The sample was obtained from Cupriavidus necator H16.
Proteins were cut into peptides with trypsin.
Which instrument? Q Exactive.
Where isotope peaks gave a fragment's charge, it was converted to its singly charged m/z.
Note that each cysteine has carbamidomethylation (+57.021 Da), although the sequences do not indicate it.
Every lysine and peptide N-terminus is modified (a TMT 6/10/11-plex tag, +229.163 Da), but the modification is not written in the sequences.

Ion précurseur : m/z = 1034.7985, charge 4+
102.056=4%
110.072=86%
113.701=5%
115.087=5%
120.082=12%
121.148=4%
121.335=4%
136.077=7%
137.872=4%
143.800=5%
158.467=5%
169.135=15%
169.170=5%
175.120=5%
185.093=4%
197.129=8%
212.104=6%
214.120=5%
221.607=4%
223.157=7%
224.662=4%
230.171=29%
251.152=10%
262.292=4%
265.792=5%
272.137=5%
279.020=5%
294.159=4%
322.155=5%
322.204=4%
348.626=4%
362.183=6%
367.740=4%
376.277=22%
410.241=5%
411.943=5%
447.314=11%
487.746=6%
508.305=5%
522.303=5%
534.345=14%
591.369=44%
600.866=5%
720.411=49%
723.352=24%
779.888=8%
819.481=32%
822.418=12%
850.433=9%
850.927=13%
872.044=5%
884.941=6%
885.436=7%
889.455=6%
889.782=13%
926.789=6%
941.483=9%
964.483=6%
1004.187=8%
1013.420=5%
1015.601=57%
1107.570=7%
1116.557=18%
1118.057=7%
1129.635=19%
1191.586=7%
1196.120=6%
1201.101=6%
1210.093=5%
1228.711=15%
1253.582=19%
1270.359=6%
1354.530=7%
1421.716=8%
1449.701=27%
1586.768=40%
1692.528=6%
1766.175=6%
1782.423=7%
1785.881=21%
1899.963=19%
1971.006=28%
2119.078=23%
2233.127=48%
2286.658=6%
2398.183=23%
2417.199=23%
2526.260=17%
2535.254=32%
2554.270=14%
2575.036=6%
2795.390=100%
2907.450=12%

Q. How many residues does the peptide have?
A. Number of residues: 36.

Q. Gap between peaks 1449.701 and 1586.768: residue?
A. They sit 137.067 apart, and that matches histidine (H) (residue mass 137.059).

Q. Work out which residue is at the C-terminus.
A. Lysine, K.

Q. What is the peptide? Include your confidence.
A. {"GFSSDVSTEGGPVHLSLAFNPSHLEIVNPVVEGSAK": "99%"}

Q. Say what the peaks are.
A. 102.056 E immonium, 110.072 H immonium, 120.082 F immonium, 169.135 internal PV-CO, 185.093 internal PS, 197.129 internal PV, 212.104 internal NP, 214.120 internal VN, 223.157 internal HL-CO, 230.171 intact tag, 251.152 internal HL, 376.277 y(1), 410.241 y(6)(2+), 447.314 y(2), 508.305 y(8)(2+), 534.345 y(3), 591.369 y(4), 720.411 y(5), 723.352 b(5), 819.481 y(6), 822.418 b(6), 850.433 b(15)(2+), 850.927 b(15)(2+) iso1, 884.941 b(16)-H2O(2+), 885.436 b(16)-H2O(2+) iso1, 889.455 b(24)(3+), 889.782 b(24)(3+) iso1, 941.483 b(17)-H2O(2+), 1015.601 y(8), 1107.570 b(20)-H2O(2+), 1116.557 b(20)(2+), 1129.635 y(9), 1228.711 y(10), 1253.582 b(11), 1421.716 a(13), 1449.701 b(13), 1586.768 b(14), 1899.963 b(17), 1971.006 b(18), 2398.183 b(22)-H2O, 2535.254 b(23)-H2O, 2795.390 b(25)

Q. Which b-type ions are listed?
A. b5, b6, b11, b13, b14, b15, b17, b18, b20, b24 and b25.

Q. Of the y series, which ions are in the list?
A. y1, y2, y3, y4, y5, y6, y8, y9 and y10.